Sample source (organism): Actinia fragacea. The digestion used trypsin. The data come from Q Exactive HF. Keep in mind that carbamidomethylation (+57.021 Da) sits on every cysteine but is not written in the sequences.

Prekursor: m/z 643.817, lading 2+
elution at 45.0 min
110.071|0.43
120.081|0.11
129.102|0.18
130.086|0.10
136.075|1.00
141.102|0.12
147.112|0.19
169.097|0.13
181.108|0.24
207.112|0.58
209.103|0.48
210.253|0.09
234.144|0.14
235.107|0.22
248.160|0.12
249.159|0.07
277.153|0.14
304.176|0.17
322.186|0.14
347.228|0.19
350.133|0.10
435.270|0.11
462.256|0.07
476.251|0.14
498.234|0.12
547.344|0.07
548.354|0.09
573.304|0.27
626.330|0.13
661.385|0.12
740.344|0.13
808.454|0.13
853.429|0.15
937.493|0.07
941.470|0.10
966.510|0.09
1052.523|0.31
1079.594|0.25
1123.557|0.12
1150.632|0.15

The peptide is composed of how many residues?
11 residues.

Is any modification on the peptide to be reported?
Yes. Modification list: deamidation on N3.

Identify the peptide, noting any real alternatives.
YAN(+0.98)EFNSIVTK
Conf.: almost certain

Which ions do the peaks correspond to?
* 120.08 = immonium F
* 129.10 = y1-H2O
* 130.09 = y1-NH3
* 136.08 = immonium Y
* 147.11 = y1
* 207.11 = a2
* 235.11 = b2
* 248.16 = y2
* 347.23 = y3
* 350.13 = b3
* 547.34 = y5
* 661.39 = y6
* 808.45 = y7
* 937.49 = y8
* 1052.52 = y9
* 1123.56 = y10

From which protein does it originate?
Valacyclovir hydrolase-like isoform X1 (LOC116296140, A0A6P8HXA1, Actinia tenebrosa), residues 281 to 291.

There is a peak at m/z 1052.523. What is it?
m/z 1052.523 is labelled y9, which refers to the last 9 residues (NEFNSIVTK), charge 1+.

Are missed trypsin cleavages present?
No, none.

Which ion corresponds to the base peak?
At m/z 136.075: immonium Y, corresponding to the immonium ion of tyrosine.